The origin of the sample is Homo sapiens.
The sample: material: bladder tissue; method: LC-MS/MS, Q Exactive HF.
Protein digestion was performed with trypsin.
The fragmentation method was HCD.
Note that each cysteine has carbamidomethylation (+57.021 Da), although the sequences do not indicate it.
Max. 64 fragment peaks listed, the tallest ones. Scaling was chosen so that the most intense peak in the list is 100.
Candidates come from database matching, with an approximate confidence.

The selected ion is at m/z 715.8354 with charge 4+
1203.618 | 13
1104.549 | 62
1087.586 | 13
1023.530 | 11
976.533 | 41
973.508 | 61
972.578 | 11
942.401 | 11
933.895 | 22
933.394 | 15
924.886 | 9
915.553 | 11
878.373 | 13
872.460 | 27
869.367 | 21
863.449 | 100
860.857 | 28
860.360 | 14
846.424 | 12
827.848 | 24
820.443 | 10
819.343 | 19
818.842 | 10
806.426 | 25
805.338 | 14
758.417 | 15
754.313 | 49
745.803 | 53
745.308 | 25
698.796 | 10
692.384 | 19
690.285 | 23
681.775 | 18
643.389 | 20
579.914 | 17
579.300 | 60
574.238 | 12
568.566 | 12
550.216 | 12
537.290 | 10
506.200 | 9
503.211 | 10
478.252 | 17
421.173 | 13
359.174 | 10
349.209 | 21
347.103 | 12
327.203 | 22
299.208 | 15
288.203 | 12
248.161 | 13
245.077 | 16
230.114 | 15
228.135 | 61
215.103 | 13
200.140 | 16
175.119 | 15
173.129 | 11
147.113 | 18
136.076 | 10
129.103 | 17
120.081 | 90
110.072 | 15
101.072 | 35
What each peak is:
m/z 101.072: a1
m/z 110.072: imm. H
m/z 120.081: imm. F
m/z 129.103: y1-H2O
m/z 147.113: y1
m/z 200.140: int LN-CO
m/z 228.135: int LN
m/z 230.114: int TQ
m/z 248.161: y2
m/z 349.209: y3
m/z 478.252: y4
m/z 503.211: b12+++
m/z 506.200: b4-NH3
m/z 579.300: y5
m/z 681.775: b11-NH3++
m/z 690.285: b11++
m/z 692.384: y6
m/z 745.308: b12-H2O++
m/z 745.803: b12-NH3++
m/z 754.313: b12++
m/z 806.426: y7
m/z 818.842: b13-H2O++
m/z 819.343: b13-NH3++
m/z 827.848: b13++
m/z 846.424: y8-NH3
m/z 863.449: y8
m/z 869.367: b14-H2O++
m/z 878.373: b14++
m/z 933.394: b15-H2O++
m/z 933.895: b15-NH3++
m/z 942.401: b15++
m/z 976.533: y9
Rank 1: QQHEMCLNHSNQFTQLGNITETTK isolated at M+1
Probability correct: 90%
Molecular formula: C118H187N37O42S2; Theoretical neutral mass: 2858.3076 Da; Backbone bonds with an ion: 13 of 23; Source protein: Coiled-coil and C2 domain-containing protein 1A (CC2D1A, Q6P1N0); Location: 585-608; Precursor neutral mass: 2859.312 Da (M+1 peak); Residues the ladder does not order: Q1-N11